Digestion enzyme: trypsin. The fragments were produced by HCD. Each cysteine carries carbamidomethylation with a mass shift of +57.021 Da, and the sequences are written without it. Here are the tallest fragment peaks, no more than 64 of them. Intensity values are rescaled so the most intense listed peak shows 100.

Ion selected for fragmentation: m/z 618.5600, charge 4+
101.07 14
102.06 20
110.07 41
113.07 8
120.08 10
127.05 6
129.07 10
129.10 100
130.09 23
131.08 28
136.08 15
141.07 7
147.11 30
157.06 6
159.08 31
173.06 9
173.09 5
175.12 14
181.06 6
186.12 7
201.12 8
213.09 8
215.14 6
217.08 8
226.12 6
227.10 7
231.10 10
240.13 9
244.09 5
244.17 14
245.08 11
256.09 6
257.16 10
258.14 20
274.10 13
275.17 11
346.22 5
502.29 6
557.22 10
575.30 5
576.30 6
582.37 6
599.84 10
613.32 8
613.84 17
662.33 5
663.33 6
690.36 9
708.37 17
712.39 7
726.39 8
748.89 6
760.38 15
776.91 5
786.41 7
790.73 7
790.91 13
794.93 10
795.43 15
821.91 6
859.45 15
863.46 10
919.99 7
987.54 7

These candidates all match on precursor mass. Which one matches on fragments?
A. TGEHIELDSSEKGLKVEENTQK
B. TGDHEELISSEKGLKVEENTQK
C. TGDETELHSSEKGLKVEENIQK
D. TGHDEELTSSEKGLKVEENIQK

C, TGDETELHSSEKGLKVEENIQK. Matched b and y ions by option: 5 for A, 6 for B, 13 for C and 9 for D.

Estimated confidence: 99%
Fragment assignments:
147.11,y(1)
275.17,y(2)
502.29,y(4)
760.38,y(6)
859.45,y(7)
987.54,y(8)
794.93,y(14)^2
863.46,y(15)^2
919.99,y(16)^2
690.36,y(18)^3
790.73,y(21)^3
159.08,b(2)
274.10,b(3)
129.10,y(1)-H2O
130.09,y(1)-NH3
257.16,y(2)-H2O
258.14,y(2)-NH3
613.32,y(5)-H2O
786.41,y(14)-NH3^2
141.07,b(2)-H2O
256.09,b(3)-H2O
131.08,a(2)
101.07,immonium Q
102.06,immonium E
110.07,immonium H
795.43,y(14)^2 iso1